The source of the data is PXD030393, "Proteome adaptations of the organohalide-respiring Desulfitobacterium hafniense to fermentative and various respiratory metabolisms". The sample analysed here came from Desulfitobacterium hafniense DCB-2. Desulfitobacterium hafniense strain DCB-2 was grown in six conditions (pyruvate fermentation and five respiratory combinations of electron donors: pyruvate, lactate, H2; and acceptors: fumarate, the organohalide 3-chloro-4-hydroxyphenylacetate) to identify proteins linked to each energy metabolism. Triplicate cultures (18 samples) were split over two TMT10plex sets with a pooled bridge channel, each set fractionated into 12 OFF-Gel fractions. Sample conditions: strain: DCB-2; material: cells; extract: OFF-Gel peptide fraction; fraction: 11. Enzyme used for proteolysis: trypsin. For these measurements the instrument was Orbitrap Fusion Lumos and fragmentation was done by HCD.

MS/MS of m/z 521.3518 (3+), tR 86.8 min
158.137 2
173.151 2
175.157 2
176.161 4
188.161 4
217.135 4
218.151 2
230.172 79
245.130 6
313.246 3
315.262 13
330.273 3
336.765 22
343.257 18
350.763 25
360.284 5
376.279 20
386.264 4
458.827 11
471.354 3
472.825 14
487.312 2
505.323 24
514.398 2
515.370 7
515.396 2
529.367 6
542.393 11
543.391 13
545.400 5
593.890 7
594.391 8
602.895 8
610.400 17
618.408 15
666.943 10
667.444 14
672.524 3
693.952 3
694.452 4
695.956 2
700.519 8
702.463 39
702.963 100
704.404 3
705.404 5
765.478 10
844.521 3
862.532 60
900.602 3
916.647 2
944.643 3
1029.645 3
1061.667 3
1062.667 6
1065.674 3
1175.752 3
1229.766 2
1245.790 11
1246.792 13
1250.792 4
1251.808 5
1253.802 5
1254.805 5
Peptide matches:
- [TMT6plex]-LK[TMT6plex]PFIEK[TMT6plex]	99%
Monoisotopic mass: 1561.0212 Da; Precursor error: +7.9 ppm; Intensity explained: 47%; Cleavages seen: 6 of 6; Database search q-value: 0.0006; Protein match: Agmatinase (Dhaf_0178, B8FZG3); Protein's organism: Desulfitobacterium hafniense; Precursor neutral mass: 1561.034 Da; Peptide ends: one end was not made by the enzyme
Assignments: {"230.17": "cleaved tag", "315.26": "a1", "343.26": "b1", "350.76": "b2(2+)", "376.28": "y1", "472.83": "b4(2+)", "487.31": "y2-H2O", "505.32": "y2", "529.37": "b5(2+)", "593.89": "b6(2+)", "594.39": "b6(2+) 13C", "610.40": "y6(2+)", "618.41": "y3", "672.52": "a2", "700.52": "b2", "765.48": "y4", "844.52": "y5-H2O", "862.53": "y5", "916.65": "a4", "944.64": "b4"}